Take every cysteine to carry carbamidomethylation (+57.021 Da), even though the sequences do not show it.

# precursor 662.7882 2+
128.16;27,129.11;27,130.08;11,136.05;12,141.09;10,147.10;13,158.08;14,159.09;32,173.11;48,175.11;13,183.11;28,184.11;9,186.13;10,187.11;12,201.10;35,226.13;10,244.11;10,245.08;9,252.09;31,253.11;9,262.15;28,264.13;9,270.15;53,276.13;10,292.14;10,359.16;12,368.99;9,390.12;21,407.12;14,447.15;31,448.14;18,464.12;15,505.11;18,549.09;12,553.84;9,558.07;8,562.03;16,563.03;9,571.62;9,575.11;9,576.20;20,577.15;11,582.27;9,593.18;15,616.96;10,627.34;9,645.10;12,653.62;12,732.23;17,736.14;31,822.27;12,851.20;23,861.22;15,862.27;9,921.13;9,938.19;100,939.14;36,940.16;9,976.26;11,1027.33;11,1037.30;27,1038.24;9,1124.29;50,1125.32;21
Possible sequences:
  VTSVSDCADNEK, probability 99%
Mods: only the fixed ones
Calculated mass: 1323.5613 Da
Mass error: +0.4 ppm
Order taken from the database: V1-T2
Peak assignments:
147.10,y1
173.11,a2
201.10,b2
270.15,b3-H2O
276.13,y2
359.16,a4
390.12,y3
505.11,y4
576.20,y5
653.62,prec-H2O²⁺
736.14,y6
851.20,y7
938.19,y8
939.14,y8+i
1037.30,y9
1038.24,y9+i
1124.29,y10
1125.32,y10+i

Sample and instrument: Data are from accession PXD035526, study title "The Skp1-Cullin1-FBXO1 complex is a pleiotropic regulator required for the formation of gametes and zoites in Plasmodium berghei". In terms of species, the sample is from Plasmodium berghei anka. Recorded for this sample: strain: ANKA; extract: anti-HA co-immunoprecipitation. Expect fragment mass errors of up to 0.5 m/z.